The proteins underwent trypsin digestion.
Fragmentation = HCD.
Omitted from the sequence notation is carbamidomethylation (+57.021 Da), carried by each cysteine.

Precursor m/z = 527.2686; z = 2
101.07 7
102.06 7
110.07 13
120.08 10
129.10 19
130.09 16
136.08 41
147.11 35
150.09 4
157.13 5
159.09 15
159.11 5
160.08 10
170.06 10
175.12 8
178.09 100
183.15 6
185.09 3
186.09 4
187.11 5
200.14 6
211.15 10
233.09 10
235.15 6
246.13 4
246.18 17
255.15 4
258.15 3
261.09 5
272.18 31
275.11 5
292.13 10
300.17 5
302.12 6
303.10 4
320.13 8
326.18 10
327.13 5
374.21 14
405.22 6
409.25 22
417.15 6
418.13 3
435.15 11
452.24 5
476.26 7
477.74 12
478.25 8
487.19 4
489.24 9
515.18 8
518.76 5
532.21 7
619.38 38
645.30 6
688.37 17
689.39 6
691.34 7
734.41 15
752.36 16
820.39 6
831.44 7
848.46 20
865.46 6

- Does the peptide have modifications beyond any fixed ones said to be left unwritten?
  Yes, it is modified: acetylation on the N-terminus.

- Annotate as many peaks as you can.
  129.10 (y1-H2O); 130.09 (y1-NH3); 136.08 (Imm-Y); 147.11 (y1); 178.09 (a1); 183.15 (internal-PI-CO); 211.15 (internal-PI); 246.18 (y2); 292.13 (a2); 302.12 (b2-H2O); 303.10 (b2-NH3); 320.13 (b2); 327.13 (internal-NDP); 374.21 (internal-PIY); 409.25 (y3); 417.15 (b3-H2O); 418.13 (b3-NH3); 435.15 (b3); 515.18 (b4-NH3); 518.76 (parent-NH3^2+); 532.21 (b4); 619.38 (y5); 734.41 (y6); 848.46 (y7)

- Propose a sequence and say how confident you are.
  [+42.0106]-YNDPIYVK (confidence 0.99)